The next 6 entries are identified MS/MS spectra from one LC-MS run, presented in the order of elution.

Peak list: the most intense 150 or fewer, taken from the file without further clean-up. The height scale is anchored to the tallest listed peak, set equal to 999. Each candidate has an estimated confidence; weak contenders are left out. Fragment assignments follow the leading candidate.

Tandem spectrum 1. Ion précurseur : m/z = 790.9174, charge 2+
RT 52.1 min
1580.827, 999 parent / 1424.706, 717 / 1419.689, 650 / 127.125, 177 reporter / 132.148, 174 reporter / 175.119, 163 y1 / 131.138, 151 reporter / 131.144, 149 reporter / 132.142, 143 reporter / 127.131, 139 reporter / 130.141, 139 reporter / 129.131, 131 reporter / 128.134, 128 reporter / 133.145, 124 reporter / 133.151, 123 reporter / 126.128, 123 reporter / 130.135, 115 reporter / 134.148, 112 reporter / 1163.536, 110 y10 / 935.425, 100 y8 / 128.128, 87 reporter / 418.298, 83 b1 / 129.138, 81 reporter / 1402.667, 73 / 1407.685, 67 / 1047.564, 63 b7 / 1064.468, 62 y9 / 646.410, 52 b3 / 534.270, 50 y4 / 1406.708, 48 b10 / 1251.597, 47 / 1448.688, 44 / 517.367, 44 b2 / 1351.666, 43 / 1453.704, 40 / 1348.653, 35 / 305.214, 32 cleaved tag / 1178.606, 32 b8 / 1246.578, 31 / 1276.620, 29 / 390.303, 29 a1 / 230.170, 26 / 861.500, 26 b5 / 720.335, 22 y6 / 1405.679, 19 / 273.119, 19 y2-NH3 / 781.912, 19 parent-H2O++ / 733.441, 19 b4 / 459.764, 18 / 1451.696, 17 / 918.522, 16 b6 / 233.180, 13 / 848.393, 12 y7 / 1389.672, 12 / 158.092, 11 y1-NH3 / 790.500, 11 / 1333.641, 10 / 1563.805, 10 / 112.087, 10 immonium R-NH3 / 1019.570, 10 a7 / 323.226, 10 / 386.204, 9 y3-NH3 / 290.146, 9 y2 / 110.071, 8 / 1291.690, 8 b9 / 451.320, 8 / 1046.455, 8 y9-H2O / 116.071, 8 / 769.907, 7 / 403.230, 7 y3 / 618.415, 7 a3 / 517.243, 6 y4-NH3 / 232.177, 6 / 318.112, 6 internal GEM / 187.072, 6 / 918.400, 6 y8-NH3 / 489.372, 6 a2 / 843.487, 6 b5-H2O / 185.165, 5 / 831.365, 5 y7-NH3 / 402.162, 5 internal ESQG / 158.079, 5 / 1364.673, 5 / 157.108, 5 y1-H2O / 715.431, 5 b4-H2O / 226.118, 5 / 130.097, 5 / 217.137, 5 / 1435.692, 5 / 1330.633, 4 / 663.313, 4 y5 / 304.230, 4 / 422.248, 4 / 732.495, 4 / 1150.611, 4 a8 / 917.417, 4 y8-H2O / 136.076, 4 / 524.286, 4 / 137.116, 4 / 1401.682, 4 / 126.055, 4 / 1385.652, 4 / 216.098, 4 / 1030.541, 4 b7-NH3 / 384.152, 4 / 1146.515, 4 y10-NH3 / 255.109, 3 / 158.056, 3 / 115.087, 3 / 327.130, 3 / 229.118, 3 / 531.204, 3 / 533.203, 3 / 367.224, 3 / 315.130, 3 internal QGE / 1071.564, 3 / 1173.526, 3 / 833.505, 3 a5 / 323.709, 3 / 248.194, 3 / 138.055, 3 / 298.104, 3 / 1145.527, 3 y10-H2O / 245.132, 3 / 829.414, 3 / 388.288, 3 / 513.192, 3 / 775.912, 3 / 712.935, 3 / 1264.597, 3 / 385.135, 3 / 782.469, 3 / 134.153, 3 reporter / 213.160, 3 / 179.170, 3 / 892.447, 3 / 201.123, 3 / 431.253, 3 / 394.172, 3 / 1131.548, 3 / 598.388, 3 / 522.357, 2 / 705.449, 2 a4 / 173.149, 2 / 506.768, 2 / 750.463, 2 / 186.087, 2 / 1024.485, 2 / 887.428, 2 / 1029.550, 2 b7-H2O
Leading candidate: (tmtpro)-LVESQGEMIDR 0.99
Intensity explained: 66%
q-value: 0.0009

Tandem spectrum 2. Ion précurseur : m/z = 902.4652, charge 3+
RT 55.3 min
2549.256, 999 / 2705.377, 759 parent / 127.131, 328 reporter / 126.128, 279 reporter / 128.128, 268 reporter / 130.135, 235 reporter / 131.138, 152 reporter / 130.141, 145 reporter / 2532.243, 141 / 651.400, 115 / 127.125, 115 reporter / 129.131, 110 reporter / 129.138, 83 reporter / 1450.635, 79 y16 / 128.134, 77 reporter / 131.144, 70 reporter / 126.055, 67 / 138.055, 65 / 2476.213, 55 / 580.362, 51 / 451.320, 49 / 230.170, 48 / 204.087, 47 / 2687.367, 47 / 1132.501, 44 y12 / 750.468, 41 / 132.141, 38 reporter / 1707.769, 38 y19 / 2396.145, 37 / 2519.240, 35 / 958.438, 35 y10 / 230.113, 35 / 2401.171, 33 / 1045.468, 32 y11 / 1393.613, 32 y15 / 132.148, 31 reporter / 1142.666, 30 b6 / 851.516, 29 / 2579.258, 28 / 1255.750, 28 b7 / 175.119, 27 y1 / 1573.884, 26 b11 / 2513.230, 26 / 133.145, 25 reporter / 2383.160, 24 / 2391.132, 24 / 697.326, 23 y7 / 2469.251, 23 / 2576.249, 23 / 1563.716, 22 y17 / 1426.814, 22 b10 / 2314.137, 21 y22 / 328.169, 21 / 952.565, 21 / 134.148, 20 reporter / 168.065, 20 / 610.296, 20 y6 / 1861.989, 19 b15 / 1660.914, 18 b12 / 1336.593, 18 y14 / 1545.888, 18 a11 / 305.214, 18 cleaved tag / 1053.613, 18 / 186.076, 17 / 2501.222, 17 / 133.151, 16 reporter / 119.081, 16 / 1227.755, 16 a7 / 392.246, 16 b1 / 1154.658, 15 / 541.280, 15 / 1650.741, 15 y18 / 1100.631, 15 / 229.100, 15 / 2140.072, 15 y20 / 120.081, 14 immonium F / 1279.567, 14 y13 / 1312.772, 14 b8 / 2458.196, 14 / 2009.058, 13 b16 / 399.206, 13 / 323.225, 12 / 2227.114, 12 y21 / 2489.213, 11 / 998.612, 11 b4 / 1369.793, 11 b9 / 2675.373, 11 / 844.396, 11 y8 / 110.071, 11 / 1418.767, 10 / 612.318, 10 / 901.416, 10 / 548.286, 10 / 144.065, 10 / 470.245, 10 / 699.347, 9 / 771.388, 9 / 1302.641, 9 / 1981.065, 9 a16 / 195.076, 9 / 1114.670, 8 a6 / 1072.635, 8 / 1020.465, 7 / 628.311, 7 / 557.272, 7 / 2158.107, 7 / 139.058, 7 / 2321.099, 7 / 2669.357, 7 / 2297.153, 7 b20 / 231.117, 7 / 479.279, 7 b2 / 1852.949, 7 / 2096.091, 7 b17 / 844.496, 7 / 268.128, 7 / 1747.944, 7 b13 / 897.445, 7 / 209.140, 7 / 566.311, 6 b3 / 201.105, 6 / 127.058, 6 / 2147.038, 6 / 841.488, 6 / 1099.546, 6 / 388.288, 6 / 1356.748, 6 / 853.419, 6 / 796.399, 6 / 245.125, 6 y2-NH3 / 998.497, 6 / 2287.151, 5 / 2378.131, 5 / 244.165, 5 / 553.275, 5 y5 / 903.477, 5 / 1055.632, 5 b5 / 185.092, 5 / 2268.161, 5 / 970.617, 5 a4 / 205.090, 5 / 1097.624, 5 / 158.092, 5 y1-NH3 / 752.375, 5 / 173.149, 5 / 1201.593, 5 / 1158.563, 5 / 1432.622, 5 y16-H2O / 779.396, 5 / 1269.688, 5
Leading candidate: (tmtpro)-SSSK(tmtpro)GSLGGGFSSGGFSGGSFSR 0.99
Intensity explained: 58%
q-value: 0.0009

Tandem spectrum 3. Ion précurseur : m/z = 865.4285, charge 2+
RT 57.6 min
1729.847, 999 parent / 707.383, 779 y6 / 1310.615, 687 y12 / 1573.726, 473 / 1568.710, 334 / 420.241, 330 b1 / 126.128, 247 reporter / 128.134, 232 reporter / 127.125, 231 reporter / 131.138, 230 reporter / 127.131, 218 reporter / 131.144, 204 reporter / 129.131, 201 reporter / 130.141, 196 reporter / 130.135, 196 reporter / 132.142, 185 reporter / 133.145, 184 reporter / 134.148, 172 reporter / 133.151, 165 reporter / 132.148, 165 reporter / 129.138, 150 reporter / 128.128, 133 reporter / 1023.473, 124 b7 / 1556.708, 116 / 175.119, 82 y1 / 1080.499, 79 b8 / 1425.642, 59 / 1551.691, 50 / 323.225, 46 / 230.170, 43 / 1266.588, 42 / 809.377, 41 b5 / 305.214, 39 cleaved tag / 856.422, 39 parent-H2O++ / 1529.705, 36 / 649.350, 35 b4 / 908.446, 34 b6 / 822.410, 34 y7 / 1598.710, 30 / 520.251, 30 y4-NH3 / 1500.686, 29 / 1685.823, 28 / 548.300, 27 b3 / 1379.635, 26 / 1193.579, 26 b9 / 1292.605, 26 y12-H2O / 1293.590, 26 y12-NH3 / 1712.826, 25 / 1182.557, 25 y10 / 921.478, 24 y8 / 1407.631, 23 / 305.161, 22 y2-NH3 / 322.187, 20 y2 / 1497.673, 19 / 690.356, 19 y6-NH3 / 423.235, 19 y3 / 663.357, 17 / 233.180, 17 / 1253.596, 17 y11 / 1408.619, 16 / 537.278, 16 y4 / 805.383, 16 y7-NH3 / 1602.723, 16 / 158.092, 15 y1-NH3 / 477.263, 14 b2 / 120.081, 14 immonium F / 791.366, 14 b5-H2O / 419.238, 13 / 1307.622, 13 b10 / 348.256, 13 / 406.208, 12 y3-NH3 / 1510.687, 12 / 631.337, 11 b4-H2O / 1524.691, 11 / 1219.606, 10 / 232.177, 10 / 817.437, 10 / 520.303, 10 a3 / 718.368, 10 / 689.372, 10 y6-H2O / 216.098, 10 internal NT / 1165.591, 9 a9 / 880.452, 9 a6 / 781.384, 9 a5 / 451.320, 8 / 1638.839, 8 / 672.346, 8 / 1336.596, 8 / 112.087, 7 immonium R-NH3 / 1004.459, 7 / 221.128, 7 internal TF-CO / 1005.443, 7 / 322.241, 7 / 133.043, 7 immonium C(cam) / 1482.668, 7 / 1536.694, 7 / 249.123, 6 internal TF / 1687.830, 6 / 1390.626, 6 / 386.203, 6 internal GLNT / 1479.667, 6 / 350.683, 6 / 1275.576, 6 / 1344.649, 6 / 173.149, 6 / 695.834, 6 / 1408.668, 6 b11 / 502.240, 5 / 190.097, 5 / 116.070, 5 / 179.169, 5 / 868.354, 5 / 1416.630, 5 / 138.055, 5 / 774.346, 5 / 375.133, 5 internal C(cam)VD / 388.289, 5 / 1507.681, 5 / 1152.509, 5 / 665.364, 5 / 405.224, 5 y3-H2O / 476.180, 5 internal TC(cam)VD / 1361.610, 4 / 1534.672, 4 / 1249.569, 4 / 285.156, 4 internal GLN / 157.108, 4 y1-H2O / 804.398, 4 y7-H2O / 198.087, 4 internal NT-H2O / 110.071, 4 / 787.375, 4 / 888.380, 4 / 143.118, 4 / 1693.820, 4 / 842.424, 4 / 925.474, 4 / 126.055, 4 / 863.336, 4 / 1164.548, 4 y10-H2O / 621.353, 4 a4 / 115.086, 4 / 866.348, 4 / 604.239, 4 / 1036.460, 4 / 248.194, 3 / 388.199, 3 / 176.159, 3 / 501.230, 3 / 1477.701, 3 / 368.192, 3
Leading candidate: (tmtpro)-N(deam)GATC(cam)VDGLNTFR 0.99
Intensity explained: 79%
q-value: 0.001

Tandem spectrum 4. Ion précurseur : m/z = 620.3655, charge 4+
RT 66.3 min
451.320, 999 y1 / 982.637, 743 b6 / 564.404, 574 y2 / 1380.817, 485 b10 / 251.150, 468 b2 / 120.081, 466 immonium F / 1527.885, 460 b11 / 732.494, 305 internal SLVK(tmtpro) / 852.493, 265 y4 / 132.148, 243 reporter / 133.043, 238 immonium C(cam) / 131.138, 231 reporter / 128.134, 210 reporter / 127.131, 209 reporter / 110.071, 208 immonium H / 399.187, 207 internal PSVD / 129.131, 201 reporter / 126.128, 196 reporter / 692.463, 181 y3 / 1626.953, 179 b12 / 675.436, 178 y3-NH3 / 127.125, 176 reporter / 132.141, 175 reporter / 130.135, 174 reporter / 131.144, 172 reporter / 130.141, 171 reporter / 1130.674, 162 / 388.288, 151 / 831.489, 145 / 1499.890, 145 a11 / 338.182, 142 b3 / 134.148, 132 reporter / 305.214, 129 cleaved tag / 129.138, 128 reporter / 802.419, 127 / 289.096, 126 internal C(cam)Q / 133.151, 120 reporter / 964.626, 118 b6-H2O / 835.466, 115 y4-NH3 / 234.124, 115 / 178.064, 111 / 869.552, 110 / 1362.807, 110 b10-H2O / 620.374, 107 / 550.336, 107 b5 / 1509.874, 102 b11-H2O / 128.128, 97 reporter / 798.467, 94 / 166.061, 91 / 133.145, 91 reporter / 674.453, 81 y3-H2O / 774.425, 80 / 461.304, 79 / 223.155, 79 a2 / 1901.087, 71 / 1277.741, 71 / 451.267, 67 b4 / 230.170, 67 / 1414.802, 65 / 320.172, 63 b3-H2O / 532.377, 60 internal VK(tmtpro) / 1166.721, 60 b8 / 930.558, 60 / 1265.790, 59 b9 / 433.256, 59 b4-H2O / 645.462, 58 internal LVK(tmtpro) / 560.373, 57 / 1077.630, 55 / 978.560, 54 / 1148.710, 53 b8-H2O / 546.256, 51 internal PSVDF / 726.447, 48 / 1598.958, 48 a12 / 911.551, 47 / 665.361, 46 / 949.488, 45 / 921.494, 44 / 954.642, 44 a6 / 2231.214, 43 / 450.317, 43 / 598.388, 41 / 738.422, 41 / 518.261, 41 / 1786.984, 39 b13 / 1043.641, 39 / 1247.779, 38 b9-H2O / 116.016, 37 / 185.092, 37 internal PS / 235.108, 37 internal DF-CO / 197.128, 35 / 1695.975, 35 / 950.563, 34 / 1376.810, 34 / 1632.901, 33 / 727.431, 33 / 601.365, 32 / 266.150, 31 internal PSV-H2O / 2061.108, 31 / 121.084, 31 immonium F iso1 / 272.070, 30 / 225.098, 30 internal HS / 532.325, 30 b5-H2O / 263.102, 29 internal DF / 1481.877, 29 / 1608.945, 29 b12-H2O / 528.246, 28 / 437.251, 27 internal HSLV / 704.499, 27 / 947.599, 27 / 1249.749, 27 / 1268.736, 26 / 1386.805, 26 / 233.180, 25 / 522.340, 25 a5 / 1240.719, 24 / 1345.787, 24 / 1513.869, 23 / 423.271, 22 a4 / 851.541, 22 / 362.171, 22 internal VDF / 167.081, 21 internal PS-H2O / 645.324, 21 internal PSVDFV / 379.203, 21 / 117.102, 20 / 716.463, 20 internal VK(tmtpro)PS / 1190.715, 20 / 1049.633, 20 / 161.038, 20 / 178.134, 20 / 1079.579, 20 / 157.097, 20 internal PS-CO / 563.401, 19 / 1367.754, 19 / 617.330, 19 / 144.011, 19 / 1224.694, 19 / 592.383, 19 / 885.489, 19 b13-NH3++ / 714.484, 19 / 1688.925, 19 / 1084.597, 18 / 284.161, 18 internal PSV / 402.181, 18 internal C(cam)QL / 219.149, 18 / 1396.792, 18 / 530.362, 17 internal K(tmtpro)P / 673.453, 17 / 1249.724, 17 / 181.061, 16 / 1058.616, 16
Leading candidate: LHSLVK(tmtpro)PSVDFVC(cam)QLK(tmtpro) 0.99
Intensity explained: 77%
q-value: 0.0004

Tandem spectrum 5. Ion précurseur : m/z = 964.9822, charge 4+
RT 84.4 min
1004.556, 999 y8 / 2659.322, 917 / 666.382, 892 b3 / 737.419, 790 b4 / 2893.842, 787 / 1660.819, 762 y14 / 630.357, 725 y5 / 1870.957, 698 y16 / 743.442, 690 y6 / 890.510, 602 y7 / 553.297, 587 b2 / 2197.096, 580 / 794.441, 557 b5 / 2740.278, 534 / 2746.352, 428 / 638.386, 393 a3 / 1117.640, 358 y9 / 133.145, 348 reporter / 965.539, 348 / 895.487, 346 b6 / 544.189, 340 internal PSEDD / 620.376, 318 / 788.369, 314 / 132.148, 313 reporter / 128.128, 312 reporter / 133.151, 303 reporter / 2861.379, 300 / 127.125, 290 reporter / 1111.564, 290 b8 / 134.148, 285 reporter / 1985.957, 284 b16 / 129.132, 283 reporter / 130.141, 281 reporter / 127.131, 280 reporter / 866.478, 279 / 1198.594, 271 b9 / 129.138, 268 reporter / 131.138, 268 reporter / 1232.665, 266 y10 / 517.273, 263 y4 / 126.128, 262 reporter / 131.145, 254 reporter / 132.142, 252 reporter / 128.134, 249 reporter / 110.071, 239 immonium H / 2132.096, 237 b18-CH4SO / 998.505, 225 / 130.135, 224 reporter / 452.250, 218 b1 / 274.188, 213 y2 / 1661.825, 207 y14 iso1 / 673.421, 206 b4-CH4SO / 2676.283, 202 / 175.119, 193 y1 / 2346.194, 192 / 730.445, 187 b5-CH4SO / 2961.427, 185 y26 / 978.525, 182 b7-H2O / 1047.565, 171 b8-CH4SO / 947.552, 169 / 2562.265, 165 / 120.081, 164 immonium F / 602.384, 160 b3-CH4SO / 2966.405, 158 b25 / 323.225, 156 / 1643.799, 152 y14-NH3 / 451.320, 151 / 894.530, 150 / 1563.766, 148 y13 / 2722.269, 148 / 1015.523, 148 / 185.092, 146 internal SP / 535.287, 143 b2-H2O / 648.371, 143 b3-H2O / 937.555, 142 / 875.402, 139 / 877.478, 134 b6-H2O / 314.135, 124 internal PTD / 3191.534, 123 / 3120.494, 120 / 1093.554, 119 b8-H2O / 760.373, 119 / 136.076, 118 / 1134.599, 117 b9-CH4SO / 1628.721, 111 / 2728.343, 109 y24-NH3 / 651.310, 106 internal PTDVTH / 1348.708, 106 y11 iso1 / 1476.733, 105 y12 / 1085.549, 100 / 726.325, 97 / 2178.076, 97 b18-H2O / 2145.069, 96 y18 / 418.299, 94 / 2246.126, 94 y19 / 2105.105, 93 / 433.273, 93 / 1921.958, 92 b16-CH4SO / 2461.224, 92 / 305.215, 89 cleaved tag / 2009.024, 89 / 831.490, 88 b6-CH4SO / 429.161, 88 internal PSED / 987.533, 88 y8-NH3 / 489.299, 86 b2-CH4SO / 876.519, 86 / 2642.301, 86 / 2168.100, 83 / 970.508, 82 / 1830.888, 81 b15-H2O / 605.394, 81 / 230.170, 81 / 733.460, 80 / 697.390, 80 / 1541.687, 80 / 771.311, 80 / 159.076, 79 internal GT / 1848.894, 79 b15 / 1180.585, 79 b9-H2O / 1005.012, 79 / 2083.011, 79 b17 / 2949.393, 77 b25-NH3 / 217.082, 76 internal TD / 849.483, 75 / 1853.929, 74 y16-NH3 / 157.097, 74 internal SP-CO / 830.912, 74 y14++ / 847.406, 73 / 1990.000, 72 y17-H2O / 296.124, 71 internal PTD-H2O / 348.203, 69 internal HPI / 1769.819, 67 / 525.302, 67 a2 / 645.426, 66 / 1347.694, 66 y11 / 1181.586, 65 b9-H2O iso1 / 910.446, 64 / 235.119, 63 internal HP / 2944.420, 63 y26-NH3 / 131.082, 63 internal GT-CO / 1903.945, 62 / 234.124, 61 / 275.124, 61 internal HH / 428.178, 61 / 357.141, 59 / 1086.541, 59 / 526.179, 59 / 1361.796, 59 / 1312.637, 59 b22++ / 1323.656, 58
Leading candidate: (tmtpro)-M(ox)TIAGTTDSPTDVTHHPIPSEDDINFILNEVR at M+1 0.99
Intensity explained: 69%
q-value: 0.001

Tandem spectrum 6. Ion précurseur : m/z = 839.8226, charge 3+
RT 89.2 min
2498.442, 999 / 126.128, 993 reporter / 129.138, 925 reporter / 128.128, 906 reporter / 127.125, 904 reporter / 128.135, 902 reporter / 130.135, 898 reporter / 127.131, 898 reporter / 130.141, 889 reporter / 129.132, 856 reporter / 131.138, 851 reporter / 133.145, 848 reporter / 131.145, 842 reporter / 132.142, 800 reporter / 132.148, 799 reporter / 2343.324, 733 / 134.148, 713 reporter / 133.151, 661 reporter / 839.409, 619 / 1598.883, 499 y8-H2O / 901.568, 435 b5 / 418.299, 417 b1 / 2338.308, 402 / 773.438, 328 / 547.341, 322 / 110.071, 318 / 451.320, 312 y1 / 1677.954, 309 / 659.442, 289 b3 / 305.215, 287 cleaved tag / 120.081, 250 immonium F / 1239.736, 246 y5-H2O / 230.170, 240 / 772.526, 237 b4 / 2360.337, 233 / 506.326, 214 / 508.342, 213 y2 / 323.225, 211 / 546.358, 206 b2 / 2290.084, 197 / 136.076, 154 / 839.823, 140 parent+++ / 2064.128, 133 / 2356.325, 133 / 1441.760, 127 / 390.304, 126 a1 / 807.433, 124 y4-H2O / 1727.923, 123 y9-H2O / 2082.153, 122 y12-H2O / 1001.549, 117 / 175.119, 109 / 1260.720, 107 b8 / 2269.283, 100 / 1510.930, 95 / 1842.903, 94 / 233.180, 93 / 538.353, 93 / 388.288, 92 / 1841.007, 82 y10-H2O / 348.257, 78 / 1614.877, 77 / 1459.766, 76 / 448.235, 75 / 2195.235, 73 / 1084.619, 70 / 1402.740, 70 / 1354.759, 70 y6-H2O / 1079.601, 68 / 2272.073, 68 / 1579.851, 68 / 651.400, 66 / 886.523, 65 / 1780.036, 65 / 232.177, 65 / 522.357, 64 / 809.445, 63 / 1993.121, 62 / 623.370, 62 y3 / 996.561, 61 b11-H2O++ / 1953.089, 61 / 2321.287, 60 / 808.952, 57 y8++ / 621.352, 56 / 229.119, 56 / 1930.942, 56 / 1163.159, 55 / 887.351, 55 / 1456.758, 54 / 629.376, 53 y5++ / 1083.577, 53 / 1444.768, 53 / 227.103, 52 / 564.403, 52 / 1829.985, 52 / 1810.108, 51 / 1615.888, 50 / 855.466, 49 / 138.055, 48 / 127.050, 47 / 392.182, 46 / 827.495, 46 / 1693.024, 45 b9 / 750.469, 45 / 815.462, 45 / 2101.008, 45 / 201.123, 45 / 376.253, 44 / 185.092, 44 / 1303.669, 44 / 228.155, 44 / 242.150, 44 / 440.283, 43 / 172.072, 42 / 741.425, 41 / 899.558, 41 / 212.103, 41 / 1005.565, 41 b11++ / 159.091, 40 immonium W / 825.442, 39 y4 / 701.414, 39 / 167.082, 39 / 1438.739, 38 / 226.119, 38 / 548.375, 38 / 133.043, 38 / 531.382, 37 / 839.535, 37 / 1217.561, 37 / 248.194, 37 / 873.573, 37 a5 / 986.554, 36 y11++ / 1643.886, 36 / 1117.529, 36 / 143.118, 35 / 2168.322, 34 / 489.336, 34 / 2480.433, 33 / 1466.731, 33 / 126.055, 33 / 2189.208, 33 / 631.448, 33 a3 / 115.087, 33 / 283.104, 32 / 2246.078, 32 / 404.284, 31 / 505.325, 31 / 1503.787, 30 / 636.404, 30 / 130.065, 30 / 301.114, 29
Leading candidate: (tmtpro)-LQLLEPFDK(tmtpro)W(ox)DGK(tmtpro) 0.90
Intensity explained: 64%
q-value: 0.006

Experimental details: Biological source: Rattus norvegicus. The sample: material: hippocampus; time: young adult (8 weeks old at start); tmt mix: ethanol gavage and water gavage rats; fraction: 15. The enzyme used for digestion was trypsin. Data were collected on Q Exactive HF.